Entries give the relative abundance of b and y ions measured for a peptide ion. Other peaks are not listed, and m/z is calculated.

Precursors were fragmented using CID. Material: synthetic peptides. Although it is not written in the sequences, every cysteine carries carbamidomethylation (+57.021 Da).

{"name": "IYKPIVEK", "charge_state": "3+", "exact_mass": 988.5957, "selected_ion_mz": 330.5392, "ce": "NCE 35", "mass_to_charge": [438.763, 357.731, 585.361, 375.224, 147.113, 277.155, 293.184, 308.197, 244.658, 276.155, 422.252], "abundance": [100, 14, 12, 5, 4, 3, 3, 3, 1, 1, 1], "ann": ["y7²⁺", "b6²⁺", "y5", "y3", "y1", "b2", "y5²⁺", "b5²⁺", "y4²⁺", "y2", "b7²⁺"]}

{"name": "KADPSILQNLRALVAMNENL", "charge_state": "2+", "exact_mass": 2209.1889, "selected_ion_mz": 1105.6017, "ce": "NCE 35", "mass_to_charge": [948.522, 1040.054, 983.033, 861.490, 1041.554, 974.498, 691.308, 315.166, 918.512, 790.376, 489.230, 760.451, 612.335, 620.271, 853.478, 725.419, 795.970, 1080.605, 710.917, 856.480, 903.460, 967.521, 654.375, 375.187, 899.996, 412.219, 499.251, 618.857, 679.366, 743.396, 799.938, 540.806, 1006.036], "abundance": [100, 81, 56, 28, 27, 26, 18, 15, 15, 12, 11, 10, 9, 9, 9, 8, 8, 7, 5, 5, 5, 5, 4, 3, 3, 2, 2, 2, 2, 2, 2, 1, 1], "ann": ["y17²⁺", "b19²⁺", "b18²⁺", "b16²⁺", "y19²⁺", "y9", "y6", "b3", "b17²⁺", "y7", "y4", "b14²⁺", "b6", "y5", "b8", "b7", "b15²⁺", "b10", "b13²⁺", "y15²⁺", "y8", "b9", "b12²⁺", "y3", "y16²⁺", "b4", "b5", "b11²⁺", "y12²⁺", "y13²⁺", "y14²⁺", "b10²⁺", "y18²⁺"]}

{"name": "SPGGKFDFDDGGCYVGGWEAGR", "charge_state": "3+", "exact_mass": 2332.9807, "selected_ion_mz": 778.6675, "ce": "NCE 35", "mass_to_charge": [732.342, 801.830, 831.411, 752.296, 675.321, 749.804, 994.474, 1051.931, 1016.413, 618.299, 670.764, 830.341, 692.291, 951.421, 432.220, 590.749, 689.325, 836.394, 1066.448, 577.756, 823.339, 303.178, 634.777, 1075.455, 1080.442, 606.267, 858.852, 954.386, 1018.434, 1046.945, 1180.491, 1340.521, 416.209, 427.230, 497.741, 533.727, 562.238, 574.298, 880.852, 476.214, 1123.469, 1154.505, 1211.526, 1268.548, 1503.584, 232.140], "abundance": [100, 45, 36, 27, 18, 18, 16, 16, 15, 12, 11, 11, 10, 10, 9, 7, 7, 7, 7, 6, 6, 5, 5, 5, 5, 4, 4, 4, 4, 4, 4, 4, 3, 3, 3, 3, 3, 3, 3, 2, 2, 2, 2, 2, 2, 1], "ann": ["y7", "b15²⁺", "y8", "b14²⁺", "y6", "y14²⁺", "y9", "b20²⁺", "b19²⁺", "y5", "b13²⁺", "b16²⁺", "y13²⁺", "b9", "y4", "b12²⁺", "b7", "b8", "b10", "y10²⁺", "y15²⁺", "y3", "y12²⁺", "y20²⁺", "b21²⁺", "y11²⁺", "b17²⁺", "y17²⁺", "y18²⁺", "y19²⁺", "b12", "b13", "y8²⁺", "b5", "y9²⁺", "b10²⁺", "b11²⁺", "b6", "y16²⁺", "b9²⁺", "b11", "y10", "y11", "y12", "b14", "y2"]}

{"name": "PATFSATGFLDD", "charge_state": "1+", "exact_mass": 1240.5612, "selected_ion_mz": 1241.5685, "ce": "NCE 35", "mass_to_charge": [1108.531, 880.420, 993.504, 676.330, 825.362, 575.282, 667.293, 738.330, 1073.479, 972.431, 733.352, 504.245, 417.213, 566.246, 1144.516, 509.224], "abundance": [100, 33, 31, 13, 12, 9, 7, 7, 7, 6, 5, 3, 2, 2, 2, 1], "ann": ["b11", "b9", "b10", "b7", "y8", "b6", "y6", "y7", "y10", "y9", "b8", "b5", "b4", "y5", "y11", "y4"]}

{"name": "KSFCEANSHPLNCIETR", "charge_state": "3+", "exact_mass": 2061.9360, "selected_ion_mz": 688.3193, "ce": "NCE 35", "mass_to_charge": [967.928, 1002.504, 924.388, 894.396, 501.755, 1061.447, 792.367, 276.167, 850.878, 531.227, 670.822, 678.324, 706.341, 905.451, 523.233, 636.296, 770.862, 518.293, 652.276, 570.285, 579.753, 613.801, 773.332, 829.874, 837.356, 259.650, 405.209, 944.919, 1139.563, 1226.595, 216.134, 462.698, 723.313], "abundance": [100, 78, 51, 42, 37, 30, 28, 25, 18, 16, 12, 12, 10, 10, 9, 9, 9, 5, 5, 4, 3, 3, 3, 3, 3, 2, 2, 2, 2, 2, 1, 1, 1], "ann": ["y16²⁺", "y8", "b8", "b15²⁺", "y8²⁺", "b9", "y6", "y2", "y14²⁺", "b9²⁺", "y11²⁺", "y5", "y12²⁺", "y7", "b4", "b11²⁺", "y13²⁺", "y4", "b5", "y9²⁺", "b10²⁺", "y10²⁺", "b13²⁺", "b14²⁺", "b7", "y4²⁺", "y3", "b16²⁺", "y9", "y10", "b2", "b8²⁺", "b6"]}

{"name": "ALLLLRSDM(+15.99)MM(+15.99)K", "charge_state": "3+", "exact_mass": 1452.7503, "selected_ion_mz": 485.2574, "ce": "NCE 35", "mass_to_charge": [635.322, 578.780, 522.238, 185.128, 298.213, 411.297, 465.696, 691.864, 340.745, 774.283], "abundance": [100, 17, 16, 8, 4, 3, 2, 2, 1, 1], "ann": ["y10²⁺", "y9²⁺", "y8²⁺", "b2", "b3", "b4", "y7²⁺", "y11²⁺", "b6²⁺", "y6"]}

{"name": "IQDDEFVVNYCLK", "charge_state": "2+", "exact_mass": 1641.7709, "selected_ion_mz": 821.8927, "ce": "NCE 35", "mass_to_charge": [796.402, 697.334, 1401.635, 895.471, 1042.539, 583.291, 946.452, 847.383, 420.228, 748.315, 1171.582, 1223.558, 1286.609, 601.246, 765.351, 1060.495, 472.204, 1496.673, 242.150, 357.177, 1383.589, 260.197, 701.321], "abundance": [100, 91, 54, 51, 43, 32, 25, 22, 16, 14, 13, 11, 11, 10, 9, 9, 7, 6, 5, 5, 4, 2, 2], "ann": ["y6", "y5", "y11", "y7", "y8", "y4", "b8", "b7", "y3", "b6", "y9", "b10", "y10", "b5", "y12²⁺", "b9", "b4", "b12", "b2", "b3", "b11", "y2", "y11²⁺"]}

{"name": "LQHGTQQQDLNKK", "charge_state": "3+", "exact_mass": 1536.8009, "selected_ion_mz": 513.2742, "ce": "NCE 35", "mass_to_charge": [648.836, 580.307, 501.272, 502.335, 242.150, 379.209, 617.362, 745.420, 397.201, 551.796, 665.337, 712.866, 389.251, 632.307, 696.355, 793.395], "abundance": [100, 20, 18, 10, 7, 4, 4, 3, 2, 2, 2, 2, 1, 1, 1, 1], "ann": ["y11²⁺", "y10²⁺", "y8²⁺", "y4", "b2", "b3", "y5", "y6", "b7²⁺", "y9²⁺", "b6", "y12²⁺", "y3", "b11²⁺", "b12²⁺", "b7"]}

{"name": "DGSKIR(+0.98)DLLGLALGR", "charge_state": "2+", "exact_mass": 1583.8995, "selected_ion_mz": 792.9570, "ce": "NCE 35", "mass_to_charge": [927.562, 812.535, 699.451, 586.367, 501.267, 773.379, 1084.647, 735.444, 416.262, 999.547, 345.224, 388.183, 1197.731, 1353.774, 620.848, 232.140, 658.352, 464.285, 500.277, 663.417, 529.346, 1056.568, 1169.652, 1412.858, 387.193, 886.463, 1240.690], "abundance": [100, 44, 34, 31, 29, 29, 27, 22, 18, 11, 10, 10, 10, 10, 6, 5, 5, 4, 4, 4, 2, 2, 2, 2, 1, 1, 1], "ann": ["y9", "y8", "y7", "y6", "b5", "b7", "y10", "y14²⁺", "y4", "b9", "y3", "b4", "y11", "b13", "b12²⁺", "y2", "b6", "y9²⁺", "b9²⁺", "y12²⁺", "y5", "b10", "b11", "y13", "b7²⁺", "b8", "b12"]}